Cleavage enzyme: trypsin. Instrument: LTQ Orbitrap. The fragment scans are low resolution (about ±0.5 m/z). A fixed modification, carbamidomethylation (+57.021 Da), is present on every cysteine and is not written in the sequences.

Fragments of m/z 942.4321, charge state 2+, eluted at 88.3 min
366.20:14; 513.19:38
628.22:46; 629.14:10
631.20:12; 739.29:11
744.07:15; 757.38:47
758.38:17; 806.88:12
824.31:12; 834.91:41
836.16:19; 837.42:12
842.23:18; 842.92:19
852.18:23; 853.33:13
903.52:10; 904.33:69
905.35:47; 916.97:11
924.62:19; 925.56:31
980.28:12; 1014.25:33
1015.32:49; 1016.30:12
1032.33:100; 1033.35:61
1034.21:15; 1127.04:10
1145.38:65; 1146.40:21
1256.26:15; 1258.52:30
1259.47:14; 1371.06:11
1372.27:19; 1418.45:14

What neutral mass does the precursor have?
1882.850 Da, i.e. (m/z − 1.00728) × 2.

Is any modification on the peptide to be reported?
Yes, it bears a heavy SILAC label on R15.

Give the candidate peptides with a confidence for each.
YGMNCLIQFEDFANR[Label:13C(6)]
Certainty: confident, 99%

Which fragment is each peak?
366.20: y3 | 513.19: y4 | 628.22: y5 | 757.38: y6 | 904.33: y7 | 1032.33: y8 | 1145.38: y9 | 1258.52: y10 | 1418.45: y11 | 852.18: b7 | 980.28: b8 | 1256.26: b10 | 824.31: a7 | 739.29: b6 or y6-H2O | 629.14: y5 isotope | 758.38: y6 isotope | 853.33: b7 isotope | 905.35: y7 isotope | 1033.35: y8 isotope | 1146.40: y9 isotope | 1259.47: y10 isotope

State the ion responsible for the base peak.
At m/z 1032.33 the ion is y8, which denotes the last 8 residues (QFEDFANR), charge 1+.